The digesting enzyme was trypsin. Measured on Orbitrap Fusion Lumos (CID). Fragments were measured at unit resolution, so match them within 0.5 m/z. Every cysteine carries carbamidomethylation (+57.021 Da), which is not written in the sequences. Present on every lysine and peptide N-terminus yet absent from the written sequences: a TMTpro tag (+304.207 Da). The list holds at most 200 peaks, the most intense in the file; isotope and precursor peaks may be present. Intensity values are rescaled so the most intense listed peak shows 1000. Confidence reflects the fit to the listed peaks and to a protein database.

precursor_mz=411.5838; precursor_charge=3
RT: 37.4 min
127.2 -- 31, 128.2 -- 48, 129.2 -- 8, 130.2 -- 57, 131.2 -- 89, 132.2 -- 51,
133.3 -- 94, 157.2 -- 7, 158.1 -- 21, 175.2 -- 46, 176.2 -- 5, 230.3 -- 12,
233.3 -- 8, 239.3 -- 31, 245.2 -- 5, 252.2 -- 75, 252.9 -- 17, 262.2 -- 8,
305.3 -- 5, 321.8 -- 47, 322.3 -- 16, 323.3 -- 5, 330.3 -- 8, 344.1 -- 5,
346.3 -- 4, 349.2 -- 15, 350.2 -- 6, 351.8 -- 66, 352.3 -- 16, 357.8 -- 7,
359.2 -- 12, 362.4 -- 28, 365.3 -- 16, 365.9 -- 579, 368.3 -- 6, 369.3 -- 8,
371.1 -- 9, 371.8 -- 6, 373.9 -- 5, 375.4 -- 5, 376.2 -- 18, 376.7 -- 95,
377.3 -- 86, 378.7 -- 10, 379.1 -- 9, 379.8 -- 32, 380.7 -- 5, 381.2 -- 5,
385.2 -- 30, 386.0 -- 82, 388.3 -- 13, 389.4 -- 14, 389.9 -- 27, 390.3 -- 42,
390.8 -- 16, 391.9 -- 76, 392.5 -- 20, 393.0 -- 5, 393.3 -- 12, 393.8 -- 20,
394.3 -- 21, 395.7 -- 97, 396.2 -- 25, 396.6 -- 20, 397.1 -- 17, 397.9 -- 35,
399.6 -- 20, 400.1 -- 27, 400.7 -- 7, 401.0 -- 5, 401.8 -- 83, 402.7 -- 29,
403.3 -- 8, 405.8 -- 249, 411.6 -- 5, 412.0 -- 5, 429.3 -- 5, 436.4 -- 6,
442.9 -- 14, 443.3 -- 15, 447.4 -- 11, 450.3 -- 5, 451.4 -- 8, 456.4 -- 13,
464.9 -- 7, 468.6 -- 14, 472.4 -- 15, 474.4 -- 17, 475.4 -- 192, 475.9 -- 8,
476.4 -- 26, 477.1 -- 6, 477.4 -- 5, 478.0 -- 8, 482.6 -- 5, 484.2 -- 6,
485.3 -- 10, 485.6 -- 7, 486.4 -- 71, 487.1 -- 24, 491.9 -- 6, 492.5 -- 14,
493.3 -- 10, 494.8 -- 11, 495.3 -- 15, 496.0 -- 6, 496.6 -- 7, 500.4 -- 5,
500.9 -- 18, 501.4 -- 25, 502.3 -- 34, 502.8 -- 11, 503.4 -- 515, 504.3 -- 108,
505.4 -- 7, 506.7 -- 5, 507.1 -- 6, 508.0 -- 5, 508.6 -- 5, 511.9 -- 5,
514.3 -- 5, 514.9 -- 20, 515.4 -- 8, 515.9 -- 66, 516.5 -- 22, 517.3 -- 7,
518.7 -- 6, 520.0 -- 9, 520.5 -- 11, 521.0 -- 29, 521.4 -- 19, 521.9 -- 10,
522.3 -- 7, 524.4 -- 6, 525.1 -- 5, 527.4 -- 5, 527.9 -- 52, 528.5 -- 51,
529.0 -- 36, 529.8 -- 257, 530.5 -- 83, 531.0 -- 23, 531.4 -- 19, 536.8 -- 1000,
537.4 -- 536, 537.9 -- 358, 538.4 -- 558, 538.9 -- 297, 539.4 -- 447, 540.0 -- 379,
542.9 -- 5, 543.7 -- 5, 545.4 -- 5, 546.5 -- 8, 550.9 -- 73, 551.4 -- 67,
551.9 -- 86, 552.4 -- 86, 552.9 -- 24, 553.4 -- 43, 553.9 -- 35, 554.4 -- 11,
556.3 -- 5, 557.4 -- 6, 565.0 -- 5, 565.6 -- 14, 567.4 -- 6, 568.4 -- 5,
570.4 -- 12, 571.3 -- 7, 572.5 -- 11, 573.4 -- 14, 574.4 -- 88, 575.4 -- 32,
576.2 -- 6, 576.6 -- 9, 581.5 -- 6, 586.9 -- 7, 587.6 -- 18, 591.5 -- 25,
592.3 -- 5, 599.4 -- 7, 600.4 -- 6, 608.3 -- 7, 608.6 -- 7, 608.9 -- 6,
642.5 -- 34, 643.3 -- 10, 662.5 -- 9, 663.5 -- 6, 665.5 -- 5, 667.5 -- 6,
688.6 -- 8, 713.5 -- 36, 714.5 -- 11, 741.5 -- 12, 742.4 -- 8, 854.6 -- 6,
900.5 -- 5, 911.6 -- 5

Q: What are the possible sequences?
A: GLVRPGSSR [99%]

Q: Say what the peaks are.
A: y5 (503.4) | y5^2+ (252.2) | y7^2+ (379.8) | b1 (362.4) | b2 (475.4) | b3 (574.4) | b4^2+ (365.9) | b8^2+ (529.8) | y5 isotope (504.3) | b3 isotope (575.4)

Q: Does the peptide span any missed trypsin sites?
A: Zero missed sites.